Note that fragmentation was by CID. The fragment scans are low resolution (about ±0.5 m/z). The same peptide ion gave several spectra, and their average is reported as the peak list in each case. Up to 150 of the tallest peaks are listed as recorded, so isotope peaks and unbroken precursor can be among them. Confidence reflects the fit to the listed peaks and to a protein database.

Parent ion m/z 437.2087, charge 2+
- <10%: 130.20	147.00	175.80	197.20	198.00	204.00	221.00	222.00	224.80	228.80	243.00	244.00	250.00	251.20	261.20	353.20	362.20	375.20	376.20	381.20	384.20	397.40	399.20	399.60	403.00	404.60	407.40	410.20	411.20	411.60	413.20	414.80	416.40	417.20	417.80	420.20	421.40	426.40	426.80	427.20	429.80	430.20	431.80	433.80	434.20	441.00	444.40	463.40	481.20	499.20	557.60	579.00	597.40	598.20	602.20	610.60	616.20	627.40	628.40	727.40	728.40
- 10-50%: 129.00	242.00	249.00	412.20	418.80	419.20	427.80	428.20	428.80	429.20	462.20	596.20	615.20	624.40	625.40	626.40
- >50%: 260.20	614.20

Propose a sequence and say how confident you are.
Q[Gln->pyro-Glu]HYSDLK, probability 99%

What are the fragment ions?
129.00  y1-H2O
147.00  y1
249.00  b2
260.20  y2
375.20  y3
384.20  a3
412.20  b3
413.20  b3 M+1
428.20  parent-H2O^2+
462.20  y4
463.40  y4 M+1
481.20  b4-H2O
499.20  b4
596.20  b5-H2O
614.20  b5
615.20  b5 M+1
625.40  y5
626.40  y5 M+1
727.40  b6
728.40  b6 M+1

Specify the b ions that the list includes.
b2, b3, b4, b5 and b6.